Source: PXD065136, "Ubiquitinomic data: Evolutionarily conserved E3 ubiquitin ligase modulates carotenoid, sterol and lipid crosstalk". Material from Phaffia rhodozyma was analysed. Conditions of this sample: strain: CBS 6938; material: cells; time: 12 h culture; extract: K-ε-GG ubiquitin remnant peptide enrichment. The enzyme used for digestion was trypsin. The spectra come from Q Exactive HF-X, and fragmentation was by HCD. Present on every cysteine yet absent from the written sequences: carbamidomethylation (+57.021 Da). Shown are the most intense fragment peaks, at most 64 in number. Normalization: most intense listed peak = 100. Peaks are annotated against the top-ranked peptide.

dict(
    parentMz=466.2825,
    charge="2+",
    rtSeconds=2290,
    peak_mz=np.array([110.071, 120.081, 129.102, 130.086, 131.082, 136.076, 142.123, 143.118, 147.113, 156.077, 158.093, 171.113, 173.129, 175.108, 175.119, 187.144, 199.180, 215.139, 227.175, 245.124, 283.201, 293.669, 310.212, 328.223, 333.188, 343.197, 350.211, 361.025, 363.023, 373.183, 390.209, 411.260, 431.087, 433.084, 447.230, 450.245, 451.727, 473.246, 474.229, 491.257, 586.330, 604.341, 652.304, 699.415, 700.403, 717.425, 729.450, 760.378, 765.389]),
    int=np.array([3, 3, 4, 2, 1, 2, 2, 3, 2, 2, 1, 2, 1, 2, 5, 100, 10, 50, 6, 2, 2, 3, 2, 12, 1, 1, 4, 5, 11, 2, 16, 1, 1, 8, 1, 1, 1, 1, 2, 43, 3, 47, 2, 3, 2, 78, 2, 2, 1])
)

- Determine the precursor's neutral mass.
  Mass (neutral) 930.550 Da, computed as (m/z − 1.00728) × 2.

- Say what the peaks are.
  y1 +R = 175.12, y3 +AS = 333.19, y4 +G = 390.21, y5 +T = 491.26, y6 +L = 604.34, y7 +I = 717.43, b2 +TI = 215.14, b3 +I = 328.22, y1-NH3 = 158.09, y2-NH3 = 245.12, y4-NH3 = 373.18, y5-H2O = 473.25, y5-NH3 = 474.23, y6-H2O = 586.33, y6-H2O++ = 293.67, y7-H2O = 699.42, y7-NH3 = 700.40, y7-H2O++ = 350.21, b3-H2O = 310.21, a2 = 187.14, int. II-CO = 199.18, int. II = 227.18, int. LTGA = 343.20

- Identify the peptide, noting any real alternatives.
  TIILTGASR
Estimated confidence: firm, 99%

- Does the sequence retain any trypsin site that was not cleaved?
  Missed cleavages: none.